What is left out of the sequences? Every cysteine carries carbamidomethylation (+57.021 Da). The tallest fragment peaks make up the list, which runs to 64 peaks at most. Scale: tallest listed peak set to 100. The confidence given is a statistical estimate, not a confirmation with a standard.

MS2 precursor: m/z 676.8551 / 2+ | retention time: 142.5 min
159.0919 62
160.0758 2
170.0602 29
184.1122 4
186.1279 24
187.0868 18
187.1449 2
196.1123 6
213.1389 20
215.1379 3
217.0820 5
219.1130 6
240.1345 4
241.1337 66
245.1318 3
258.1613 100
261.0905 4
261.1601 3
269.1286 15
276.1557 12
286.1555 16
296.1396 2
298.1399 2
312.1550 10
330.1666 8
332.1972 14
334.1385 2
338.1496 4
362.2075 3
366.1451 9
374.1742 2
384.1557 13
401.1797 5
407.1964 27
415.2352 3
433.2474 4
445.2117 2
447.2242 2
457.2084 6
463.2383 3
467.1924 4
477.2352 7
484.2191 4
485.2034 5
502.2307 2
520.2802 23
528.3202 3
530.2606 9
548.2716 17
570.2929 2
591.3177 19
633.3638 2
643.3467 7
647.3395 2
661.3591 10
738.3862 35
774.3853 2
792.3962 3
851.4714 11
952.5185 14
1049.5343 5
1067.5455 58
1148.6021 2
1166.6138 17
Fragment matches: Imm-W 159.0919 | int(TI-CO) 187.1449 | int(TI) 215.1379 | int(DT) 217.0820 | int(FA) 219.1130 | int(LM) 245.1318 | a2 258.1613 | int(ME) 261.0905 | int(IF) 261.1601 | y2 276.1557 | b2 286.1555 | int(DTI-H2O) 312.1550 | int(DTI) 330.1666 | int(IFA) 332.1972 | int(TIF) 362.2075 | int(LME) 374.1742 | b3 401.1797 | y3 407.1964 | int(TIFA) 433.2474 | int(ALME) 445.2117 | int(FALM) 463.2383 | int(DTIF) 477.2352 | b4-H2O 484.2191 | b4 502.2307 | y4 520.2802 | y5 591.3177 | y6 738.3862 | y7 851.4714 | y8 952.5185 | y9-H2O 1049.5343 | y9 1067.5455 | y10-H2O 1148.6021 | y10 1166.6138
Top hit: WVDTIFALMEK - 0.99
Formula: C64H97N13O17S; Precursor error: +8.2 ppm; Intensity explained: 62%; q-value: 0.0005; Protein match: Elongation factor Tu, apicoplast (tufA, D2WLI9); Residues the ladder does not order: E10-K11

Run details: The peptides result from digestion with trypsin. What were the spectra measured on? Q Exactive.